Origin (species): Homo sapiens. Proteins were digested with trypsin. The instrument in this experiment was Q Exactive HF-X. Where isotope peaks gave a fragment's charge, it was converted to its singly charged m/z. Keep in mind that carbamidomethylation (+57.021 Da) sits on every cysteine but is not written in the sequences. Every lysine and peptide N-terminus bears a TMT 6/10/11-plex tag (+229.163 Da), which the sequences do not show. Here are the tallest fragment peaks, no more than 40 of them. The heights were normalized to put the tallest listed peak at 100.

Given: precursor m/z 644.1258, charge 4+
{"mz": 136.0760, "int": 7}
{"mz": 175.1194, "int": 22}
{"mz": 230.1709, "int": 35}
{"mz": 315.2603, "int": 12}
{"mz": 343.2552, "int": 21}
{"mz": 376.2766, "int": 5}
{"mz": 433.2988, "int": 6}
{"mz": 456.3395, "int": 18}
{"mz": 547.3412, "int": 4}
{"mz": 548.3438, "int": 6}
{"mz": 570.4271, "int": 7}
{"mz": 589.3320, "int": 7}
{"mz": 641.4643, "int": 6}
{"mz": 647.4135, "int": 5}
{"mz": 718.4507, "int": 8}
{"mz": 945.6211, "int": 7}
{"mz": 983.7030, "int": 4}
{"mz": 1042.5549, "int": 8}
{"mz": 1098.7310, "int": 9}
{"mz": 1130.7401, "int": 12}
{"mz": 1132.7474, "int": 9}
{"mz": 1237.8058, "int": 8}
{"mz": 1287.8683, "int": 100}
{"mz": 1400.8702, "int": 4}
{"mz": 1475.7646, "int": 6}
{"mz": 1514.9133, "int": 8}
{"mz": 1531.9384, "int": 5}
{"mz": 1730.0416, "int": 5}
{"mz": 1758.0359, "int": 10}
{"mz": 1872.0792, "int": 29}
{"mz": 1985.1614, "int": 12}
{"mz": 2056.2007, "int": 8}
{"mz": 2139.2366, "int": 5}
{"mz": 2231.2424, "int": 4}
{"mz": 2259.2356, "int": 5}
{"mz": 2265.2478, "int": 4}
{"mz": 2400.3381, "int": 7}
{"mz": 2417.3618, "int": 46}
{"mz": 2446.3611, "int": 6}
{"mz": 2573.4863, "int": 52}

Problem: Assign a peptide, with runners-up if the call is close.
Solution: LLKGIDRYNPENLATLER - very high

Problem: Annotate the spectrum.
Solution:
y1	175.1194
y5	589.3320
y9	1042.5549
y12	1475.7646
y17	2231.2424
b1	343.2552
b2	456.3395
b5	983.7030
b6	1098.7310
b9	1531.9384
b11	1758.0359
b12	1872.0792
b13	1985.1614
b14	2056.2007
b7-17	1237.8058
b8-17	1400.8702
b9-17	1514.9133
b15-18	2139.2366
a1	315.2603
a11	1730.0416
precursor	2573.4863
Imm-Y	136.0760
whole tag	230.1709

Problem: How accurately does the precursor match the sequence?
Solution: Theory gives m/z 644.1258; the error is then -0.1 ppm.

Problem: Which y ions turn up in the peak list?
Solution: y1, y5, y9, y12 and y17.